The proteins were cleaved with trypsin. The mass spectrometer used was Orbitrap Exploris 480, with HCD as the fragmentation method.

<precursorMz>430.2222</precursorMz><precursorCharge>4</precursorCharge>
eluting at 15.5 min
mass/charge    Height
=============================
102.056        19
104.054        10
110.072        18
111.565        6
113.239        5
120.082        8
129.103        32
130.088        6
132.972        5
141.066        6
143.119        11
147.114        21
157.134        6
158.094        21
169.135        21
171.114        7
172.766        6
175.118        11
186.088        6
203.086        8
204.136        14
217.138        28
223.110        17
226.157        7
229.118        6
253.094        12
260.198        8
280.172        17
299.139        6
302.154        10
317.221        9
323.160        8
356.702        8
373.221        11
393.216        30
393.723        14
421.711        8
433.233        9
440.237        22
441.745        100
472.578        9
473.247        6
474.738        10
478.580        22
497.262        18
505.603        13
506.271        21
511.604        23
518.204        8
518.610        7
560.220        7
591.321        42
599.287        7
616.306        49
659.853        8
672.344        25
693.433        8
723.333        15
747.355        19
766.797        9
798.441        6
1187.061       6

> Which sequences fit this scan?
NAVDHGIEPPEERVR (confidence 0.99)

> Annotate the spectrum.
102.056 [Imm-E] | 110.072 [Imm-H] | 143.119 [internal-AV-CO] | 158.094 [a2] | 171.114 [internal-AV] | 175.118 [y1] | 186.088 [b2] | 253.094 [internal-DH] | 280.172 [y4 2+] | 393.216 [y6 2+] | 433.233 [y7-NH3 2+] | 440.237 [y11 3+] | 441.745 [y7 2+] | 478.580 [y12 3+] | 497.262 [y8-H2O 2+] | 506.271 [y8 2+] | 511.604 [y13 3+] | 591.321 [y10 2+] | 659.853 [y11 2+]

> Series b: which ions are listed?
b2.